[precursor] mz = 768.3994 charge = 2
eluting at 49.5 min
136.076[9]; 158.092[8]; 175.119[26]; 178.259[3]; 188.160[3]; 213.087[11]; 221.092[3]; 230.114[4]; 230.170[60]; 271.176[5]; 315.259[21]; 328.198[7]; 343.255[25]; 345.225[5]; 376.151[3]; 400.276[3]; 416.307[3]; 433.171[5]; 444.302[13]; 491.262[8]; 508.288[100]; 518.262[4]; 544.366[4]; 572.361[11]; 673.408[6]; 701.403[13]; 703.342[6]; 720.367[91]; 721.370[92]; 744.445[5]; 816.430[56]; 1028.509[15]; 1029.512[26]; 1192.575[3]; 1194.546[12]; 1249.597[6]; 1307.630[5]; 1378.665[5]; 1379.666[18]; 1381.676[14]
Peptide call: [TMT6plex]-LTQEDPDYGLR, probability 99%
Modifications: a TMT 6/10/11-plex tag on the N-terminus
Elemental formula: C64[13C]4H107N16[15N]O23
Bond coverage: 8 of 10
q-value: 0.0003
From protein: Catalase (Cat, G3GYY6)
Organism: Cricetulus griseus
Measured neutral mass: 1534.784 Da
Stretches of unproven order: P6-D7, G9-L10
Annotated peaks: 136.08 (Imm-Y), 158.09 (y1-NH3), 175.12 (y1), 213.09 (int. DP), 221.09 (int. YG), 230.11 (int. TQ), 230.17 (intact tag), 271.18 (y2-NH3), 315.26 (a1), 328.20 (y3-NH3), 343.26 (b1), 345.23 (y3), 376.15 (int. PDY), 416.31 (a2), 433.17 (int. PDYG), 444.30 (b2), 491.26 (y4-NH3), 508.29 (y4), 544.37 (a3), 572.36 (b3), 673.41 (a4), 701.40 (b4), 703.34 (y6-NH3), 720.37 (y6), 816.43 (b5), 1028.51 (b7)

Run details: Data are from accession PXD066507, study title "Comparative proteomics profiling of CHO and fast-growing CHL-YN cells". Organism of origin: Cricetulus griseus. Digest: trypsin. Peptides were fragmented with HCD and the spectra were recorded on Orbitrap Fusion Lumos.